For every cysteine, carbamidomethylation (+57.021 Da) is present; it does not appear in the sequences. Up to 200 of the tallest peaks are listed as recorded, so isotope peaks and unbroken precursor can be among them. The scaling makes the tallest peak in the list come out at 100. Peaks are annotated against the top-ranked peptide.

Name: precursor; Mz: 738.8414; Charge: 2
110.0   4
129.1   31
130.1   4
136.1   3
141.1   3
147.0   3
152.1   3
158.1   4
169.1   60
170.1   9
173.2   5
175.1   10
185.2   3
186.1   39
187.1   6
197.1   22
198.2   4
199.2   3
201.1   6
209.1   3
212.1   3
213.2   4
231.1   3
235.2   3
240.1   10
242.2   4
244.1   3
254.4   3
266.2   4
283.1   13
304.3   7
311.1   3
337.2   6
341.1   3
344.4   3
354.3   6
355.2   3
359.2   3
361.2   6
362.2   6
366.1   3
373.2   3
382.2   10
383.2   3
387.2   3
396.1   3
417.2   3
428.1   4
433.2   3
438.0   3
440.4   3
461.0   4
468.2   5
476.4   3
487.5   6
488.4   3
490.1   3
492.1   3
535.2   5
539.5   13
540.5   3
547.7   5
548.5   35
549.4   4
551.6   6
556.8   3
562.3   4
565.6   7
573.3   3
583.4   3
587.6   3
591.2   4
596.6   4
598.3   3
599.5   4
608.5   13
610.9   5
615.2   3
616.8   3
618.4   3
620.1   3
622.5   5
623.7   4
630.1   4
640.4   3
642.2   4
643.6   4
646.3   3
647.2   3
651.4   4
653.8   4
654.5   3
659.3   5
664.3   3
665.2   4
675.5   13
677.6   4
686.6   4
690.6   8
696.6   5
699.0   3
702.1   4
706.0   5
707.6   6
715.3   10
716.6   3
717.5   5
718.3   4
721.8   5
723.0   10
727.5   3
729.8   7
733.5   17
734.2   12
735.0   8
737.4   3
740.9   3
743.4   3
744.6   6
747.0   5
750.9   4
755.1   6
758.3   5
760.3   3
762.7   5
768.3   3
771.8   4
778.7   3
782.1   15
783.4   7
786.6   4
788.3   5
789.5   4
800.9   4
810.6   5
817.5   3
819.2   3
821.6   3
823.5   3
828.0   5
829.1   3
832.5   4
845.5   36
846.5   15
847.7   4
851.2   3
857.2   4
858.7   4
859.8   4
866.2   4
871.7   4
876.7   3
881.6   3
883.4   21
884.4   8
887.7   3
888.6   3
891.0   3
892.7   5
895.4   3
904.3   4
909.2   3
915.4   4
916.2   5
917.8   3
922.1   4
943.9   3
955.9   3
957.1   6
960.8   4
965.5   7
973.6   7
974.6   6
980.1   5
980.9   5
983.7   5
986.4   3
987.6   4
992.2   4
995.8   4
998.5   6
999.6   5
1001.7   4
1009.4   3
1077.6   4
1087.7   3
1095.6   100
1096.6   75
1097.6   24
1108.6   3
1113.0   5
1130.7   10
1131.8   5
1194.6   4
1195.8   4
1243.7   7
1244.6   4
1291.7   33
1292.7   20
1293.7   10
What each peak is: y1 175.1, y2 361.2, y6 883.4, y8 1095.6, y8++ 548.5, y9 1194.6, y10 1291.7, b2 186.1, b3 283.1, b4 382.2, y8-H2O++ 539.5, b2-NH3 169.1, b3-NH3 266.2, imm. Y 136.1, b4 isotope 383.2, y6 isotope 884.4, y8 isotope 1096.6, y10 isotope 1292.7
Peptide: GQPVPDTYEEWR
Est. probability: 99%
Formula: C66H93N17O22 | Theoretical neutral mass: 1475.6681 Da | Intensity explained: 33% | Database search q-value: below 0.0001 | Protein match: Uncharacterized protein (TGME49_275650, S8GTL7) | Residues: 123-134 | Neutral mass: 1475.668 Da

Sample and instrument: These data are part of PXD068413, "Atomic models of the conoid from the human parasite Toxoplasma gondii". The sample analysed here came from Toxoplasma gondii. Peptides were produced with trypsin as the protease. The data come from Orbitrap Eclipse. Fragment masses are of low resolution, good to about 0.5 m/z.